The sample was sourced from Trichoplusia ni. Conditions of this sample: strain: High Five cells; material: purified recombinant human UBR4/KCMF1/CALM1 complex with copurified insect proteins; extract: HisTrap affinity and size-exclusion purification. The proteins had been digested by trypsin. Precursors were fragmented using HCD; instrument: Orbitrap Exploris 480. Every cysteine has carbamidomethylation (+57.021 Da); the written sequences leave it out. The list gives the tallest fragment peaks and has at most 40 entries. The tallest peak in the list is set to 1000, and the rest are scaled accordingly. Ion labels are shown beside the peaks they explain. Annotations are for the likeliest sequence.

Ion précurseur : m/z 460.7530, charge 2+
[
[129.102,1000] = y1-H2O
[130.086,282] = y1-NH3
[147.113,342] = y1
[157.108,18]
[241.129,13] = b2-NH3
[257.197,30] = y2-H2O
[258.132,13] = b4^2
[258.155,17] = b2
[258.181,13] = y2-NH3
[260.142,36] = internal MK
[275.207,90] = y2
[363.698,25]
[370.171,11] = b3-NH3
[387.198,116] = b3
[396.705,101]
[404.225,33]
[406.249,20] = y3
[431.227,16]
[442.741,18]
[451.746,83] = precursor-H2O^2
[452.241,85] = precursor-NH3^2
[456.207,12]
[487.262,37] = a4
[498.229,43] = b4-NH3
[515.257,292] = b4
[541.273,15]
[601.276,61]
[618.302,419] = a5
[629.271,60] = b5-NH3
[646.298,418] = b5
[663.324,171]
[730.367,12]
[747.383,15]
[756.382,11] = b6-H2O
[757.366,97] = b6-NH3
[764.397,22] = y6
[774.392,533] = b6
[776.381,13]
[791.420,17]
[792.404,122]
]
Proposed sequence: RTEQMKK
Assignment confidence: very strong
Mods: none
Share of listed intensity explained: 86%
Cleavages seen: 6 of 6
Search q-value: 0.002
Protein match: Eukaryotic translation initiation factor 3 subunit B (LOC113494682, A0A7E5VL21)
Position in protein: 635-641
Protein's organism: Trichoplusia ni
Precursor neutral mass: 919.491 Da